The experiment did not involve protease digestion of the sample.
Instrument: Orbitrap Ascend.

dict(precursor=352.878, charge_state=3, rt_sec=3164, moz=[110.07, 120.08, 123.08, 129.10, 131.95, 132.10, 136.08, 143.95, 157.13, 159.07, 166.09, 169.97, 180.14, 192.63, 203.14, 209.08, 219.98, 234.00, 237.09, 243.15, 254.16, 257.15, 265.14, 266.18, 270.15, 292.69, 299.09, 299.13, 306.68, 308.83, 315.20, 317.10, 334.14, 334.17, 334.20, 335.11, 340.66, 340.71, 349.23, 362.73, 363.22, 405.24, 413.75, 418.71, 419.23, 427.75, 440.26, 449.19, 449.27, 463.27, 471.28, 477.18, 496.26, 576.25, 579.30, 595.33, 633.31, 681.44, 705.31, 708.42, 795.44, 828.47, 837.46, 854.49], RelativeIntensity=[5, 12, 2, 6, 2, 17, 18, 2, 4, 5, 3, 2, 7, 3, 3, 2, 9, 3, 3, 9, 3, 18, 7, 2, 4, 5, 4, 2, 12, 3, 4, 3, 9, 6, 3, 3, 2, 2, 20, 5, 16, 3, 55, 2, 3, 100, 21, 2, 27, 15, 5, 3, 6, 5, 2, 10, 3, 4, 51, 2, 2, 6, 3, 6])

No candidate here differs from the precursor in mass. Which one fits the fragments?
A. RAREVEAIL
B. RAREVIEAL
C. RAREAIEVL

Choice B (RAREVIEAL). Per candidate, the matched b and y ions number 5 for A, 9 for B and 4 for C.

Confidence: 99%
Identified fragments:
132.10: y1+
192.63: b3++
203.14: y2+
257.15: b4++
306.68: b5++
363.22: b6++
419.23: b7-NH3++
427.75: b7++
463.27: b8++
496.26: b4-NH3+
595.33: b5-NH3+
708.42: b6-NH3+
837.46: b7-NH3+
854.49: b7+